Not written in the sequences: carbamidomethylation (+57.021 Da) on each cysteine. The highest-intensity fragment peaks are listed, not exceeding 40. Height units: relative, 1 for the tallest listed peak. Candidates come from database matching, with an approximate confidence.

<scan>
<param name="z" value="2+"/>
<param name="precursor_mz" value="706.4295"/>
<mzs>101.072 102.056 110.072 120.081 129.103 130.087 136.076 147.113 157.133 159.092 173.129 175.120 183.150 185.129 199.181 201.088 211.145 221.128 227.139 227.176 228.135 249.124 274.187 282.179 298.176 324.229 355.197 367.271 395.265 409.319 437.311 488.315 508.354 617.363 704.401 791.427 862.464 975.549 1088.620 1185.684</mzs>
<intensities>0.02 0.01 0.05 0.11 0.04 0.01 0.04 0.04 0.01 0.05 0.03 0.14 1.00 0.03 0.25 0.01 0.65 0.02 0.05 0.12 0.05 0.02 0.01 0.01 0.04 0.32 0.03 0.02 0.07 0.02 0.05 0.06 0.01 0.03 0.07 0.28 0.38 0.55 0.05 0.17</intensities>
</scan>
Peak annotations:
183.150 → int LP-CO
211.145 → int LP
975.549 → y9
862.464 → y8
324.229 → b3
791.427 → y7
199.181 → a2
1185.684 → y11
175.120 → y1
227.176 → b2
395.265 → int PILA
704.401 → y6
488.315 → y4
437.311 → b4
185.129 → int LA
617.363 → y5
409.319 → a4
157.133 → int LA-CO
274.187 → y2
102.056 → Imm-E
Proposed peptides:
1. LLPILASSETLVR [99%]
Mods: none | Calculated monoisotopic mass: 1410.8446 Da | Share of listed intensity explained: 85% | Bonds covered: 10 of 12 | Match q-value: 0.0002 | From protein: Importin N-terminal domain-containing protein (SMACR_05388, A0A8S8ZIZ8) | Position in protein: 93-105 | Organism: Sordaria macrospora | Neutral mass: 1410.844 Da | Order taken from the database: T10-L11

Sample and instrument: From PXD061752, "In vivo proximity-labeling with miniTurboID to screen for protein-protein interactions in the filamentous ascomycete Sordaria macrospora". The analysed material came from Sordaria macrospora. Conditions of this sample: material: mycelium, biotin affinity-enriched proteins; medium: Biomalt maize medium. The proteins were cleaved with trypsin. Measurements were performed with Q Exactive HF as the instrument. Fragment m/z values are singly charged equivalents where a charge could be assigned, and as recorded otherwise.